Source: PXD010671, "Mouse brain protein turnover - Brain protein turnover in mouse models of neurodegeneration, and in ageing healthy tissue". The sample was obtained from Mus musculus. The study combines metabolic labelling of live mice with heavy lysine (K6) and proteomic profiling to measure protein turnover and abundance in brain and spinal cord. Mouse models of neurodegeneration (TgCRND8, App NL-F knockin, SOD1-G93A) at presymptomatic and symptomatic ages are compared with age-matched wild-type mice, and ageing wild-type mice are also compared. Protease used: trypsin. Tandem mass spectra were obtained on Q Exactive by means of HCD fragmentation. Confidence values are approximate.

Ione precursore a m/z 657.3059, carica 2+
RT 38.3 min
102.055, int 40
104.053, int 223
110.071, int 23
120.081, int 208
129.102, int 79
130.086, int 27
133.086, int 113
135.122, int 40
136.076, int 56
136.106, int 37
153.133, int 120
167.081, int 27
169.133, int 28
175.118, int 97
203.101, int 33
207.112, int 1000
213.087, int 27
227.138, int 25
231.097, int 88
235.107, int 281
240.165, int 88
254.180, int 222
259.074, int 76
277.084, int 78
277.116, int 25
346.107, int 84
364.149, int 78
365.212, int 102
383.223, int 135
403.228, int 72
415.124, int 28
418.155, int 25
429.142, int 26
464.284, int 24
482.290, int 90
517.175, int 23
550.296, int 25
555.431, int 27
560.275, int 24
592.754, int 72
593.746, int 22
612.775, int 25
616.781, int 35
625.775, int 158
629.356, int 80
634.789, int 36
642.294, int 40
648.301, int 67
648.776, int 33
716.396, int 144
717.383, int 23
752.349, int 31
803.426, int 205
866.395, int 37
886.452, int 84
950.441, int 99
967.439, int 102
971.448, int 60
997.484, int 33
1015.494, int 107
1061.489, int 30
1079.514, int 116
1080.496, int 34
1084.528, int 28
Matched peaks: 153.133 (y1 +K(+6.02)) | 254.180 (y2 +T) | 383.223 (y3 +E) | 482.290 (y4 +V) | 629.356 (y5 +F) | 716.396 (y6 +S) | 803.426 (y7 +S) | 950.441 (y8 +M(+15.99)) | 1079.514 (y9 +E) | 235.107 (b2 +SF) | 364.149 (b3 +E) | 135.122 (y1-H2O) | 136.106 (y1-NH3) | 365.212 (y3-H2O) | 464.284 (y4-H2O) | 1015.494 (y9-CH4SO) | 1061.489 (y9-H2O) | 207.112 (a2) | 648.301 (prec-H2O++) | 203.101 (int ET-CO) | 213.087 (int ET-H2O) | 231.097 (int ET) | 259.074 (int EM(+15.99)-H2O) | 277.084 (int EM(+15.99)) | 277.116 (int FE) | 102.055 (immonium E) | 104.053 (immonium M) | 120.081 (immonium F)
Sequence: SFEM(+15.99)SSFVETK(+6.02) (0.99)
Molecular formula: C51[13C]6H86N12O21S; Theoretical neutral mass: 1312.5952 Da; Error: +1.5 ppm; Share of listed intensity explained: 68%; Cleavages seen: 9 of 10; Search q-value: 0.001; Measured neutral mass: 1312.597 Da